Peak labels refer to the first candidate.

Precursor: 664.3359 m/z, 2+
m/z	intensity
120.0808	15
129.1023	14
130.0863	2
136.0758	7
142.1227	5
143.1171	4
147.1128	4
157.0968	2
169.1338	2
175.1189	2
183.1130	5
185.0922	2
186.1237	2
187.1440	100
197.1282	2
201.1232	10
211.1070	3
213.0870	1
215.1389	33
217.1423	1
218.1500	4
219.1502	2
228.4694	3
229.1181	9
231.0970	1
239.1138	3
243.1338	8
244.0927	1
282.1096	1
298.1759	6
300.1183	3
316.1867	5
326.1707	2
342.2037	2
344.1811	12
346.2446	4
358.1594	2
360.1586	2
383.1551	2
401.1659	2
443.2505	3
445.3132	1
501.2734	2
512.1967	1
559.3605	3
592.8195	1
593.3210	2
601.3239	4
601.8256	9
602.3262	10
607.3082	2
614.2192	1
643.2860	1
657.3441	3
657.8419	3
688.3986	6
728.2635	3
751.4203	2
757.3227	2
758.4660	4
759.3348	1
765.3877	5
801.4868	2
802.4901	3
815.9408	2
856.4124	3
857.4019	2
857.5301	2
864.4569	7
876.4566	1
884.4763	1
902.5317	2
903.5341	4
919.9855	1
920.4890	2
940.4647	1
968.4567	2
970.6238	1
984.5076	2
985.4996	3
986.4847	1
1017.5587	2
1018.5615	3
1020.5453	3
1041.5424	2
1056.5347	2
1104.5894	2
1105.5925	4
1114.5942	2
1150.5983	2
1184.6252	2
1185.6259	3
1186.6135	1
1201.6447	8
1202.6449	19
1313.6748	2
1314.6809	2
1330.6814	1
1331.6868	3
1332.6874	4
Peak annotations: 175.12 (y1+) | 602.33 (y6+) | 765.39 (y7+) | 864.46 (y8+) | 1020.55 (y10+) | 136.08 (Y immonium)
Best match: GSYGVVYEAVAGR
Estimated probability: 0.80
Next best: something else 0.20
Measured neutral mass: 1326.657 Da
Likely co-fragmented peptide: TITLEVEPSDTIENVKAK [z=3] - 147.11 (y1+) | 215.14 (b2+) | 218.15 (y2+) | 316.19 (b3+) | 346.24 (y3+) | 445.31 (y4+) | 688.40 (y6+) | 801.49 (y7+) | 902.53 (y8+) | 1017.56 (y9+) | 1104.59 (y10+) | 1201.64 (y11+) | 1330.68 (y12+)

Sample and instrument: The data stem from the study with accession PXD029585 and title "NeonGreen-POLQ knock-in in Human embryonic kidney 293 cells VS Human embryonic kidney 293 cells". Taxonomy: Homo sapiens. The sample: strain: HEK-293T; material: nuclear extract; extract: mNeonGreen-Trap immunoprecipitation. enzyme=trypsin. Instrument: Orbitrap Exploris 480 (fragmentation by HCD).